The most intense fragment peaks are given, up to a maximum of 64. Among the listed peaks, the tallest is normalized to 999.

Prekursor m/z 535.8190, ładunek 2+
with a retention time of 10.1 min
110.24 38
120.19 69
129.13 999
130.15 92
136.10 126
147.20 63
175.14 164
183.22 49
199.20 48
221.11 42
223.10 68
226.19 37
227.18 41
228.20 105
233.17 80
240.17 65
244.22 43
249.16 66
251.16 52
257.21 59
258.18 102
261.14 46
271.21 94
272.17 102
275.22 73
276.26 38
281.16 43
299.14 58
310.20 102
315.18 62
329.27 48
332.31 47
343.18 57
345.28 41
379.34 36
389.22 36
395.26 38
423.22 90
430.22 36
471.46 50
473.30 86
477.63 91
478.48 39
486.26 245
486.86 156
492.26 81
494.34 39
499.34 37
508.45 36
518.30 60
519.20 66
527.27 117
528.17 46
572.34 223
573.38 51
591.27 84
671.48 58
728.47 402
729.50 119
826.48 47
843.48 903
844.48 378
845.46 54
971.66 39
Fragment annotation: y3+ +LRG 345.28, y4+ +Q 473.30, y5+ +V 572.34, y6+ +V 671.48, y7+ +G 728.47, y8+ +D 843.48, y9+ +K 971.66, y9++ 486.26, b2+ +VK 228.20, b3+ +D 343.18, b5+ +GV 499.34, y8-NH3+ 826.48, a3+ 315.18, y5+ isotope 573.38, y7+ isotope 729.50, y8+ isotope 844.48
Potential peptides: {"VKDGVVQLRG": "high, 99%"}
Elemental formula: C46H83N15O14
Monoisotopic mass: 1069.6244 Da
Cleavages seen: 7 of 9
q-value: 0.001
Protein: Nitrite reductase (NADH) small subunit (nirD, P0A9I9)
Position in protein: 99-108
Taxon: Escherichia coli
Residues the ladder does not order: L8-G10

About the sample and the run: Origin (species): Escherichia coli. Experimental condition: material: cell pellet; medium: Mueller-Hinton II broth; time: overnight culture. Protease for the digest: trypsin. Fragmentation by HCD; spectra measured on Orbitrap Fusion Lumos. Fragment masses are of low resolution, good to about 0.5 m/z.